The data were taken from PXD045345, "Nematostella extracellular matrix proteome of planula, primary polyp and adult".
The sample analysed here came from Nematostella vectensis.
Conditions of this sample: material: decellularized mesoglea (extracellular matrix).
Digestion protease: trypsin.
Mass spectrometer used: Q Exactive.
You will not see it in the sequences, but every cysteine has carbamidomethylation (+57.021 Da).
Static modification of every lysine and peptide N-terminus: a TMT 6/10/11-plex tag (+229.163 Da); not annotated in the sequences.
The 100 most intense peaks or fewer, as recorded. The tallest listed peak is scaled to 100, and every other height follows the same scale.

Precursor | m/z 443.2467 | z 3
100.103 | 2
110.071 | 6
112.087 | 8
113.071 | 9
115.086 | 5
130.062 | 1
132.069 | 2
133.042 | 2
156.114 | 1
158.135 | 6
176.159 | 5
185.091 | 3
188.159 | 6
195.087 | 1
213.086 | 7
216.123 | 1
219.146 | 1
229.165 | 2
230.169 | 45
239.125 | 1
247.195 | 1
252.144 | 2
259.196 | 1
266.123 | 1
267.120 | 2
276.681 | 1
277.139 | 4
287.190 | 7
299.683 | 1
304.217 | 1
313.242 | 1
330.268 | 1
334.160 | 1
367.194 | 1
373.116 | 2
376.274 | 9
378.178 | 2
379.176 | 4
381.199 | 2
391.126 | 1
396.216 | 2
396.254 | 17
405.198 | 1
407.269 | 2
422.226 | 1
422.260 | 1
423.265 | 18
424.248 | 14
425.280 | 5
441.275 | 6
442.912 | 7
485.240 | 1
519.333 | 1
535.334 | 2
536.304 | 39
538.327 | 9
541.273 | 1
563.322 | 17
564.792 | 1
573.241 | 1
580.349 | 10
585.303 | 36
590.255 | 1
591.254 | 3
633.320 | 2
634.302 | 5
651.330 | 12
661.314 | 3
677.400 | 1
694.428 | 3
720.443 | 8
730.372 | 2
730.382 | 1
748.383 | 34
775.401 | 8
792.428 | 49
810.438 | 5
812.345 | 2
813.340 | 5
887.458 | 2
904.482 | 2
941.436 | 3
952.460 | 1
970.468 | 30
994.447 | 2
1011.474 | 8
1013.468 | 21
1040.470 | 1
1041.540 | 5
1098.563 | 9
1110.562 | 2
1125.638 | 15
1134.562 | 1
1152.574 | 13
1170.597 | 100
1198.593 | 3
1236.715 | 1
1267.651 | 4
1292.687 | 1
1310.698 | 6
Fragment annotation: 376.274 y1+ +K; 536.304 y2+ +C; 651.330 y3+ +D; 748.383 y4+ +P; 904.482 y5+ +R; 1041.540 y6+ +H; 287.190 b1+ +G; 424.248 b2+ +H; 580.349 b3+ +R; 677.400 b4+ +P; 792.428 b5+ +D; 952.460 b6+ +C; 633.320 y3-H2O+; 634.302 y3-NH3+; 730.372 y4-H2O+; 887.458 y5-NH3+; 563.322 b3-NH3+; 775.401 b5-NH3+; 259.196 a1+; 396.254 a2+; 373.116 internal PDC; 110.071 H immonium; 112.087 R-NH3 immonium; 133.042 C(cam) immonium; 230.169 whole tag
Candidates: {"GHRPDCK": "near certain"}
Mods: only the fixed ones; Formula: C50[13C]8H96N16[15N]2O15S; Calculated mass: 1326.7232 Da; Mass error: -3.7 ppm; Share of listed intensity explained: 41%; Bond coverage: 6 of 6; Order taken from the database: none